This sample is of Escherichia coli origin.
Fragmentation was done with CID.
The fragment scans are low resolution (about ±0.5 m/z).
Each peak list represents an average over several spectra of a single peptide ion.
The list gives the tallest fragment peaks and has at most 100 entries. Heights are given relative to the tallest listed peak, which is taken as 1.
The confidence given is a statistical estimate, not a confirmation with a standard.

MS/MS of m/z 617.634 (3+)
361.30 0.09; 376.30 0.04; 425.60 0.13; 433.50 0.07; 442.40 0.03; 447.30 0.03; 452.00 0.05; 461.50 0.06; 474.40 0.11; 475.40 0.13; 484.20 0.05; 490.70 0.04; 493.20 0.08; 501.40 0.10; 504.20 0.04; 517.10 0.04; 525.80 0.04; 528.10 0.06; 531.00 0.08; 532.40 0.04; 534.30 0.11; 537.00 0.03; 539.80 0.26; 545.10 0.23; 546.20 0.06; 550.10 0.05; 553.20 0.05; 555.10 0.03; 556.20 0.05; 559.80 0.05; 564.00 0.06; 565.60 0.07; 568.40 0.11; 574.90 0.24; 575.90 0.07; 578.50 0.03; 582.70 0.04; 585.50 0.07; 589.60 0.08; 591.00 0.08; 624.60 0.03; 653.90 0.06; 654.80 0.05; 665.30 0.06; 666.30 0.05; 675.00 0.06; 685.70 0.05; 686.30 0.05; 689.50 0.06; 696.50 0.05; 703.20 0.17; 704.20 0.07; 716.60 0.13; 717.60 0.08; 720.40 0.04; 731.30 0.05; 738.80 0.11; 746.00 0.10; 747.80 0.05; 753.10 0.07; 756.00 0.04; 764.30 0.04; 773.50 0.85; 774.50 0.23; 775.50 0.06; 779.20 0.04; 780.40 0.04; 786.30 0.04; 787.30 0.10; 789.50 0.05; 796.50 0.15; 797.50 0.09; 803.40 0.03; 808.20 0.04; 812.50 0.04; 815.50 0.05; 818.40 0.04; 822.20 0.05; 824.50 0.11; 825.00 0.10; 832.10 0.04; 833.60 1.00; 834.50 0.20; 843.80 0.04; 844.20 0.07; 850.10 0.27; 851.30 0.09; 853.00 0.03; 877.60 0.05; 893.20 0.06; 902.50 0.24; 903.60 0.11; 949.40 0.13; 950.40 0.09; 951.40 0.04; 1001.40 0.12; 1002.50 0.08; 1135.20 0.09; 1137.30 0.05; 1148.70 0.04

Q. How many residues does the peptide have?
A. 17 amino acid residues.

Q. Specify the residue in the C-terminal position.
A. Lysine, written K.

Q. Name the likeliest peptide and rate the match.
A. ANPDM(+15.99)SAM(+15.99)VEGIELTLK, very strong

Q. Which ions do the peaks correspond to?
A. 361.30 (y3); 425.60 (b8++); 474.40 (y4); 475.40 (b9++); 501.40 (y9++); 539.80 (b10++); 545.10 (b5); 546.20 (b5 13C); 568.40 (b11++); 574.90 (y10++); 703.20 (b7); 704.20 (b7 13C); 716.60 (y6); 717.60 (y6 13C); 746.00 (b14++); 773.50 (y7); 774.50 (y7 13C); 787.30 (b15-H2O++); 796.50 (b15++); 824.50 (y15-H2O++); 833.60 (y15++); 850.10 (b8); 902.50 (y8); 903.60 (y8 13C); 949.40 (b9); 950.40 (b9 13C); 1001.40 (y9); 1002.50 (y9 13C); 1148.70 (y10)

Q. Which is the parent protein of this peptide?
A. Protein GrpE (grpE, P09372), residues 112 to 128.

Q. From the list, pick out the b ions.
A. b5, b7, b8, b9, b10, b11, b14 and b15.

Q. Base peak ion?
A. m/z 833.60 is labelled y15++, which refers to the last 15 residues (PDMSAMVEGIELTLK), charge 2+.